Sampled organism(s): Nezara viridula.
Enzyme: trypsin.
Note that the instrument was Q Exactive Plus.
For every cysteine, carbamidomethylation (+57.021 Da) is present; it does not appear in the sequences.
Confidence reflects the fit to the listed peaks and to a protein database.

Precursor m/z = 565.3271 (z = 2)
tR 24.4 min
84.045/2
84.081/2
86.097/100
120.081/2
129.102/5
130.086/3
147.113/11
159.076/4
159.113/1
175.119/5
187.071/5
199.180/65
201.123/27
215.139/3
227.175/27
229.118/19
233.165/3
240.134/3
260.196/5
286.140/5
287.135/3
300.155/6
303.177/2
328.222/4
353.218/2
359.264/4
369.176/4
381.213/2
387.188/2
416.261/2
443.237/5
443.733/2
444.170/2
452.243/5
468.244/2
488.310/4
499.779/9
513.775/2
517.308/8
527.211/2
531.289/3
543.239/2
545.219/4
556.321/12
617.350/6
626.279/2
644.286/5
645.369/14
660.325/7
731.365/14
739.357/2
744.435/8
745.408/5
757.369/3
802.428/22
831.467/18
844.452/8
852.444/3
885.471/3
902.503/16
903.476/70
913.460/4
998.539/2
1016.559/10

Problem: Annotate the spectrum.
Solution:
147.113: y1
260.196: y2
359.264: y3
488.310: y4
617.350: y5
745.408: y6
802.428: y7
903.476: y8
452.243: y8++
1016.559: y9
227.175: b2
328.222: b3
129.102: y1-H2O
130.086: y1-NH3
885.471: y8-H2O
443.237: y8-H2O++
443.733: y8-NH3++
499.779: y9-H2O++
852.444: b8-H2O
199.180: a2
556.321: parent-H2O++
159.076: int. TG
215.139: int. LT
287.135: int. TGQ
444.170: int. GQEE
84.045: immonium E-H2O
84.081: immonium K-NH3
86.097: immonium L/I

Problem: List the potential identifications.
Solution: ILTGQEEVLK
Confidence in the match: 99%
Probable co-eluting peptide: DLASVQTLQR/2 at m/z 565.81, with y1 175.119, b2 229.118, b3 300.155, y2 303.177, b4 387.188, y3 416.261, y4 517.308, y5 645.369, y6 744.435, y7 831.467, y8 902.503